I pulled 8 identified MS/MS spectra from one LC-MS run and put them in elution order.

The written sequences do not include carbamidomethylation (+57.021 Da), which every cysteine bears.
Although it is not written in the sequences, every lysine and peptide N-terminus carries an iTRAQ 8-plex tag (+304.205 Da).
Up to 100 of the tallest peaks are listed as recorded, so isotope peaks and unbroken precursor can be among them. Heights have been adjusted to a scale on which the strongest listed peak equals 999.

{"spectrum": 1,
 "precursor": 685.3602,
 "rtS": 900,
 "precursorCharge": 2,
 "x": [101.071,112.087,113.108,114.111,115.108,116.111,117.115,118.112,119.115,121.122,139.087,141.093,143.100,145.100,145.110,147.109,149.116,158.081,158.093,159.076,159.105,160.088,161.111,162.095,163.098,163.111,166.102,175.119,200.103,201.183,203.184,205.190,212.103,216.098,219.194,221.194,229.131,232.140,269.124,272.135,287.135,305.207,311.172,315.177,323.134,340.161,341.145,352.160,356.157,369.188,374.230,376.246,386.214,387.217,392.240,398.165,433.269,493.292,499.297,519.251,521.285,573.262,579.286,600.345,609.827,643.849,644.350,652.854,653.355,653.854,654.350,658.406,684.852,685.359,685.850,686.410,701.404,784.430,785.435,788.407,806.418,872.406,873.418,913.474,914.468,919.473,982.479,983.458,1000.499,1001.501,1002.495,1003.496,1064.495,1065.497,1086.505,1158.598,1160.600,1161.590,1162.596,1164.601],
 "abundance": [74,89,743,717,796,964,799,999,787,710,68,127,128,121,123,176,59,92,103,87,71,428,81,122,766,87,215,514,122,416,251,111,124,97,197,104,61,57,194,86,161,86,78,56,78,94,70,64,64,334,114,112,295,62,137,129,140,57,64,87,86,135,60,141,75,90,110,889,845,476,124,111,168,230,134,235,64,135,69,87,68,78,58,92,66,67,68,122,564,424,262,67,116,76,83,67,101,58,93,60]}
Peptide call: SEM[Oxidation]TTIPNR picked at isotope +1
Conf.: 0.99
Calculated monoisotopic mass: 1367.7022 Da
Matched intensity: 53%
Taxon: Microcystis aeruginosa
Order not shown by the fragments: M3-T4, P7-N8
Labelled peaks: 112.087 immonium R-NH3, 113.108 reporter, 114.111 reporter, 115.108 reporter, 116.111 reporter, 117.115 reporter, 118.112 reporter, 119.115 reporter, 121.122 reporter, 158.093 y1-NH3, 175.119 y1, 272.135 y2-NH3, 369.188 y3-NH3, 386.214 y3, 387.217 y3 13C, 392.240 b1, 493.292 a2, 499.297 y4, 521.285 b2, 600.345 y5, 652.854 prec-CH4SO 2+, 653.355 prec-CH4SO 2+ 13C, 653.854 prec-CH4SO 2+ 13C2, 654.350 prec-CH4SO 2+ 13C3, 784.430 y7-CH4SO, 785.435 y7-CH4SO 13C, 806.418 b5-CH4SO, 913.474 y8-CH4SO

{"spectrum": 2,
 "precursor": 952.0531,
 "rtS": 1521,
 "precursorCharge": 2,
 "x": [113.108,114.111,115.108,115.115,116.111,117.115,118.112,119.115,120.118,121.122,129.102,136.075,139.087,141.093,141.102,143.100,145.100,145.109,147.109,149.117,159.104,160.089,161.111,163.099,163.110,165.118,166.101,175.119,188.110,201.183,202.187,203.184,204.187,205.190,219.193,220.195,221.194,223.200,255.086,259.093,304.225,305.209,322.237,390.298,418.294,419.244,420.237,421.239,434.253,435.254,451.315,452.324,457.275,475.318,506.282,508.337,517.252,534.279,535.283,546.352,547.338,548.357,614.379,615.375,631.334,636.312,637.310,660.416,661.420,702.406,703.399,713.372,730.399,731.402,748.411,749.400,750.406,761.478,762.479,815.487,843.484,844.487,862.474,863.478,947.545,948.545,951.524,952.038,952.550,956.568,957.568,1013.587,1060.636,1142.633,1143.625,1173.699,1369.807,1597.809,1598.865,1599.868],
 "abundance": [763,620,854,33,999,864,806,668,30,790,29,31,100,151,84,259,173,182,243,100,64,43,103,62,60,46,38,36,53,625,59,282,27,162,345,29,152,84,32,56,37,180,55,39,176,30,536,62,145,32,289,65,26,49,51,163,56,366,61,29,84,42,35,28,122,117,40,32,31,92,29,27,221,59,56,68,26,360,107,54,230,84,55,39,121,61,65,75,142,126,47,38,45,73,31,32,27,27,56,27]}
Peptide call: N[Deamidated]NPVLIGEPGVGK
Conf.: 0.98
Calculated monoisotopic mass: 1902.1036 Da
Matched intensity: 65%
Order not shown by the fragments: P9-V11
Labelled peaks: 113.108 reporter, 114.111 reporter, 115.108 reporter, 115.115 reporter, 116.111 reporter, 117.115 reporter, 118.112 reporter, 119.115 reporter, 120.118 reporter, 121.122 reporter, 305.209 tag ion, 420.237 b1, 421.239 b1 13C, 451.315 y1, 506.282 a2, 508.337 y2, 517.252 b2-NH3, 534.279 b2, 535.283 b2 13C, 631.334 b3, 702.406 a4, 713.372 b4-NH3, 730.399 b4, 731.402 b4 13C, 761.478 y5, 762.479 y5 13C, 815.487 a5, 843.484 b5, 844.487 b5 13C, 947.545 y7, 948.545 y7 13C, 956.568 b6, 957.568 b6 13C, 1013.587 b7, 1060.636 y8, 1142.633 b8, 1173.699 y9

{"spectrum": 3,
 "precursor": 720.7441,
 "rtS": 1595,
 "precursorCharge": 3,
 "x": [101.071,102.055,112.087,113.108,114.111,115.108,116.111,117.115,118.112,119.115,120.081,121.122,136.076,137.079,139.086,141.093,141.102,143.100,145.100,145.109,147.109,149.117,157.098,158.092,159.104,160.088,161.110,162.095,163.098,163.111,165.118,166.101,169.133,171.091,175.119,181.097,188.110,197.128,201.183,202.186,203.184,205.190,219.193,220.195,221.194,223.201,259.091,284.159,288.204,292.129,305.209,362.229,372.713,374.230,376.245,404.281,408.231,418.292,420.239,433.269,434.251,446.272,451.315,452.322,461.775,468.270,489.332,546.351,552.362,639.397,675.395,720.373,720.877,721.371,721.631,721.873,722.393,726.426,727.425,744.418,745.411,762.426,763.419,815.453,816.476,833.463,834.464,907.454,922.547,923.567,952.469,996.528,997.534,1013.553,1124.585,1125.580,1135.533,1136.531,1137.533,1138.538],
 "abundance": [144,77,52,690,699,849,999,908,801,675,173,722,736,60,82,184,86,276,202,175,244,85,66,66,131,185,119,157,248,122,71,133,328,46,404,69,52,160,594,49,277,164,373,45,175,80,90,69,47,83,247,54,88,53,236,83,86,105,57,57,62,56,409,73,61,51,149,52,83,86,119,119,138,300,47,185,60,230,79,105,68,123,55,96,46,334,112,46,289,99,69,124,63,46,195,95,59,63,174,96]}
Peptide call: ALGESAYQIPVSSTK picked at isotope +1
Conf.: 0.99
Calculated monoisotopic mass: 2158.2095 Da
Matched intensity: 56%
Taxon: Microcystis aeruginosa
Order not shown by the fragments: P10-V11
Labelled peaks: 101.071 immonium Q, 102.055 immonium E, 113.108 reporter, 114.111 reporter, 115.108 reporter, 116.111 reporter, 117.115 reporter, 118.112 reporter, 119.115 reporter, 121.122 reporter, 136.076 immonium Y, 137.079 immonium Y 13C, 284.159 int PVS, 305.209 tag ion, 376.245 b1, 451.315 y1, 452.322 y1 13C, 461.775 y6 2+, 489.332 b2, 546.351 b3, 552.362 y2, 639.397 y3, 675.395 b4, 726.426 y4, 727.425 y4 13C, 744.418 b5-H2O, 762.426 b5, 815.453 b6-H2O, 833.463 b6, 834.464 b6 13C, 922.547 y6, 996.528 b7, 997.534 b7 13C, 1124.585 b8, 1125.580 b8 13C

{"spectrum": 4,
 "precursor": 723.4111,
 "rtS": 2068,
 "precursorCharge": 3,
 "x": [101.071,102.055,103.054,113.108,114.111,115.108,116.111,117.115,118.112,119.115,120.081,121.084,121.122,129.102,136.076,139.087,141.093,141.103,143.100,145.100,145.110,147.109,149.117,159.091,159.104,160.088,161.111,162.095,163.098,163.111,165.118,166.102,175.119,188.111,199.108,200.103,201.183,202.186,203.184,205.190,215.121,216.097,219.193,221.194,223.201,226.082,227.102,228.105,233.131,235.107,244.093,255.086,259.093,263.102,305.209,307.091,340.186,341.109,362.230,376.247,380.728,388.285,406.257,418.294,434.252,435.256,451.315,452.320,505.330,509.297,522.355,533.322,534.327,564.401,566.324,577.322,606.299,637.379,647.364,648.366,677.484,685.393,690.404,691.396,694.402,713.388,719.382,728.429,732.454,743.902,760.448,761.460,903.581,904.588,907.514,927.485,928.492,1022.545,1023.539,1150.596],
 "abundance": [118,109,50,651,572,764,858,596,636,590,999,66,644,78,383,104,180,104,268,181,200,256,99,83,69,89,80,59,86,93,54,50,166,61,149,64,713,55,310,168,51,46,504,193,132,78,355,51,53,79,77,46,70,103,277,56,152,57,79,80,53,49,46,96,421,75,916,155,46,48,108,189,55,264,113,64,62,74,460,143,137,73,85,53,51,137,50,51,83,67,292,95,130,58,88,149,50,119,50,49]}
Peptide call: EVNLFDQNPELIK picked at isotope +1
Conf.: 0.99
Calculated monoisotopic mass: 2166.2146 Da
Matched intensity: 50%
Taxon: Microcystis aeruginosa
Order not shown by the fragments: P9-E10
Labelled peaks: 101.071 immonium Q, 102.055 immonium E, 113.108 reporter, 114.111 reporter, 115.108 reporter, 116.111 reporter, 117.115 reporter, 118.112 reporter, 119.115 reporter, 121.122 reporter, 340.186 int PEL, 406.257 a1, 434.252 b1, 435.256 b1 13C, 451.315 y1, 452.320 y1 13C, 505.330 a2, 533.322 b2, 534.327 b2 13C, 564.401 y2, 647.364 b3, 648.366 b3 13C, 677.484 y3, 732.454 a4, 760.448 b4, 903.581 y5, 904.588 y5 13C, 907.514 b5, 1022.545 b6, 1150.596 b7

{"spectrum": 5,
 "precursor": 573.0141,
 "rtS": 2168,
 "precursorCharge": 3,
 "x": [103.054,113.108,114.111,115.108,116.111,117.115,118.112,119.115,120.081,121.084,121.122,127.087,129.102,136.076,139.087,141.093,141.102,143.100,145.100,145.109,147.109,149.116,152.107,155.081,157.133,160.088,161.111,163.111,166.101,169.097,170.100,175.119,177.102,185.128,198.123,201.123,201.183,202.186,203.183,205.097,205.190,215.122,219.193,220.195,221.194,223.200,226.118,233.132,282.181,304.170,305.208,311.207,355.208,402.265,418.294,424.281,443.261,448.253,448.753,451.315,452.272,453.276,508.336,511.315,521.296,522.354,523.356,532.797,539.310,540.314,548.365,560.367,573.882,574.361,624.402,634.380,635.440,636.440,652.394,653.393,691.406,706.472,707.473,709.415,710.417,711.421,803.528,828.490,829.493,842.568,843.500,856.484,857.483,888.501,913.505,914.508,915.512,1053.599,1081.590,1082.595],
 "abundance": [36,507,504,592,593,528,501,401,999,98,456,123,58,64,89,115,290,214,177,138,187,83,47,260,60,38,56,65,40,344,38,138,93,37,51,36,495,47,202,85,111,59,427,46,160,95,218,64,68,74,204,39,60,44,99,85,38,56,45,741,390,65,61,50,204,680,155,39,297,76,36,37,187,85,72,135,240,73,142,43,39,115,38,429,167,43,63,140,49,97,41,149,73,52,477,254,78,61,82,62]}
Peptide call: FSIGFGPALAK picked at isotope +1
Conf.: 0.99
Calculated monoisotopic mass: 1715.0232 Da
Matched intensity: 59%
Taxon: Microcystis aeruginosa
Order not shown by the fragments: none
Labelled peaks: 113.108 reporter, 114.111 reporter, 115.108 reporter, 116.111 reporter, 117.115 reporter, 118.112 reporter, 119.115 reporter, 121.122 reporter, 226.118 int GPA, 282.181 int PAL, 402.265 y5 2+, 424.281 a1, 451.315 y1, 452.272 b1, 453.276 b1 13C, 511.315 a2, 521.296 b2-H2O, 522.354 y2, 523.356 y2 13C, 539.310 b2, 540.314 b2 13C, 624.402 a3, 634.380 b3-H2O, 635.440 y3, 636.440 y3 13C, 652.394 b3, 653.393 b3 13C, 691.406 b4-H2O, 706.472 y4, 707.473 y4 13C, 709.415 b4, 710.417 b4 13C, 711.421 b4 13C2, 803.528 y5, 828.490 a5, 829.493 a5 13C, 856.484 b5, 857.483 b5 13C, 913.505 b6, 914.508 b6 13C, 915.512 b6 13C2, 1053.599 a8, 1081.590 b8, 1082.595 b8 13C

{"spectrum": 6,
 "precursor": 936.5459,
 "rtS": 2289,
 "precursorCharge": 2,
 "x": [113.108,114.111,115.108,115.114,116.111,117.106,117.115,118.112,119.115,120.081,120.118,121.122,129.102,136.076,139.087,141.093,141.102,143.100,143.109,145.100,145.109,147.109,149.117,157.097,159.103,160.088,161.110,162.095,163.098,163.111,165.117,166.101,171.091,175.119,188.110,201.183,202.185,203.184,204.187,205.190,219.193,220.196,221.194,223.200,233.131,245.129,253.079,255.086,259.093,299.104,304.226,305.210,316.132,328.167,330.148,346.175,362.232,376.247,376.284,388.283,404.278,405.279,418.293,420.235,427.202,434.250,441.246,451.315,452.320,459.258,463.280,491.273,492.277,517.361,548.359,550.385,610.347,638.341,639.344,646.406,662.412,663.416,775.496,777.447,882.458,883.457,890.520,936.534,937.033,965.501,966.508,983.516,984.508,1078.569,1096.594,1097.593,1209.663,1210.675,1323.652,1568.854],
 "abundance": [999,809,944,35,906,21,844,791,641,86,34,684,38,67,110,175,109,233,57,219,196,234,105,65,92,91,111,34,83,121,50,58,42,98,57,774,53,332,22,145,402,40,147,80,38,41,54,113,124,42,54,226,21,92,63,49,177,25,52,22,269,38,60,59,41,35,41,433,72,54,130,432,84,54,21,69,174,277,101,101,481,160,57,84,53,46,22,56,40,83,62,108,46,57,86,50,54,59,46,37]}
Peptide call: GEFPFTIIPNK picked at isotope +1
Conf.: 0.99
Calculated monoisotopic mass: 1870.0814 Da
Matched intensity: 62%
Taxon: Microcystis aeruginosa
Order not shown by the fragments: P4-F5, P9-N10
Labelled peaks: 113.108 reporter, 114.111 reporter, 115.108 reporter, 115.114 reporter, 116.111 reporter, 117.106 reporter, 117.115 reporter, 118.112 reporter, 119.115 reporter, 120.118 reporter, 121.122 reporter, 305.210 tag ion, 346.175 int PFT, 362.232 b1, 451.315 y1, 452.320 y1 13C, 459.258 int PFTI, 463.280 a2, 491.273 b2, 492.277 b2 13C, 610.347 a3, 638.341 b3, 639.344 b3 13C, 662.412 y3, 663.416 y3 13C, 775.496 y4, 882.458 b5, 883.457 b5 13C, 965.501 b6-H2O, 966.508 b6-H2O 13C, 983.516 b6, 1078.569 b7-H2O, 1096.594 b7, 1097.593 b7 13C, 1209.663 b8, 1210.675 b8 13C

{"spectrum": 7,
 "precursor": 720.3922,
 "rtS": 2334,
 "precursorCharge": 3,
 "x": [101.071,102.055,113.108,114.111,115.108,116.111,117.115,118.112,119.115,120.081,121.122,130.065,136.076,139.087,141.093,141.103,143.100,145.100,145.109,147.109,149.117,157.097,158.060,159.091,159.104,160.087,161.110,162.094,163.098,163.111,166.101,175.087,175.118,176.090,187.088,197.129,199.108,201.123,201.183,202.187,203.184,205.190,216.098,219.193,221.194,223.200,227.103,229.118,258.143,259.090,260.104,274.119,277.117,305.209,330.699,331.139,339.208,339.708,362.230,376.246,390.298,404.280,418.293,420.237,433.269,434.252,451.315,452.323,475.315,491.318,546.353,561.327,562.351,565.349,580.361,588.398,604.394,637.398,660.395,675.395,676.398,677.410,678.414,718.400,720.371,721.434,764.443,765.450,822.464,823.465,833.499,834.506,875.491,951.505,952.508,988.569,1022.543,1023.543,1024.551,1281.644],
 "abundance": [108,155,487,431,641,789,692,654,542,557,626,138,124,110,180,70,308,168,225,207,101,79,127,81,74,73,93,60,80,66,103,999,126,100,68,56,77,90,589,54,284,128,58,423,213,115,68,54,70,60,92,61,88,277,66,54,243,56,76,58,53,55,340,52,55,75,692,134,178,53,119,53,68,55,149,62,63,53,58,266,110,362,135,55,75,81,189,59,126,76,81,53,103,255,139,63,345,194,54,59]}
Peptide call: VSAEFEAWGLSPEK picked at isotope +1
Conf.: 0.99
Calculated monoisotopic mass: 2157.1567 Da
Matched intensity: 41%
Taxon: Microcystis aeruginosa
Order not shown by the fragments: E4-G9
Labelled peaks: 102.055 immonium E, 113.108 reporter, 114.111 reporter, 115.108 reporter, 116.111 reporter, 117.115 reporter, 118.112 reporter, 119.115 reporter, 121.122 reporter, 159.091 immonium W, 330.699 y3-NH3 2+, 339.208 y3 2+, 339.708 y3 2+ 13C, 404.280 b1, 451.315 y1, 491.318 b2, 562.351 b3, 580.361 y2, 660.395 y3-NH3, 677.410 y3, 678.414 y3 13C, 764.443 y4, 765.450 y4 13C, 1281.644 b9

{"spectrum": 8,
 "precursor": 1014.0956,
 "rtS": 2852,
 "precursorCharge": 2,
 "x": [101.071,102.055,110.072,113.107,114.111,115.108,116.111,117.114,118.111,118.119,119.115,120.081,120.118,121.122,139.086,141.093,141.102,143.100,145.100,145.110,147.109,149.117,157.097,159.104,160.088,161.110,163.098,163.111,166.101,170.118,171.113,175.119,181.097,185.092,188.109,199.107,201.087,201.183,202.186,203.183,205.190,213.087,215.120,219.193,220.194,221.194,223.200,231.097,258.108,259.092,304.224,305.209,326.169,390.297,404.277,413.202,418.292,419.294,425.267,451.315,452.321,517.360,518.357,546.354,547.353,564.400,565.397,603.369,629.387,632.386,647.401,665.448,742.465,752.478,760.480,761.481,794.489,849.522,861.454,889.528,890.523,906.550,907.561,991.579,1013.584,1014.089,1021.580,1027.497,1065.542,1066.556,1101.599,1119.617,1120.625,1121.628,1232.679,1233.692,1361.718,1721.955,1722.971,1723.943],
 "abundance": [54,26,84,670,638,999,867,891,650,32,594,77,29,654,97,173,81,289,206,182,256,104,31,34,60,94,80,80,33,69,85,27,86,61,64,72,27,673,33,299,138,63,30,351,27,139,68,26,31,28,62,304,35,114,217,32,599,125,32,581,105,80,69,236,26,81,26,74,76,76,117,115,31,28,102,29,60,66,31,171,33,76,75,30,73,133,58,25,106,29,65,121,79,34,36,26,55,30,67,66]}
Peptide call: LQTLETELETLK picked at isotope +1
Conf.: 0.99
Calculated monoisotopic mass: 2025.1819 Da
Matched intensity: 59%
Taxon: Microcystis aeruginosa
Order not shown by the fragments: T6-E7
Labelled peaks: 101.071 immonium Q, 102.055 immonium E, 113.107 reporter, 114.111 reporter, 115.108 reporter, 116.111 reporter, 117.114 reporter, 118.111 reporter, 118.119 reporter, 119.115 reporter, 120.118 reporter, 121.122 reporter, 390.297 a1, 418.292 b1, 419.294 b1 13C, 451.315 y1, 452.321 y1 13C, 518.357 a2, 546.354 b2, 547.353 b2 13C, 564.400 y2, 629.387 b3-H2O, 647.401 b3, 665.448 y3, 760.480 b4, 761.481 b4 13C, 794.489 y4, 889.528 b5, 1101.599 b7-H2O, 1119.617 b7, 1120.625 b7 13C, 1121.628 b7 13C2

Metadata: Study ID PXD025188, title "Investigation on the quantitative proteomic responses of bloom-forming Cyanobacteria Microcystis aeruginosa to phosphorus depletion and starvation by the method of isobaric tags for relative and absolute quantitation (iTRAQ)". Sample species: Microcystis aeruginosa. The study asks how phosphorus limitation changes the proteome of the bloom-forming cyanobacterium Microcystis aeruginosa FACHB-905 and its microcystin production. Cultures were grown for 7 days at 5.4, 0.054 or 0 mg/L phosphorus, and biological replicates were combined in one 8-plex iTRAQ experiment. The runs are the 15 SCX fractions of that single labelled mixture. Protein cleavage by trypsin. Instrument used: Q Exactive HF. Fragmentation used: HCD.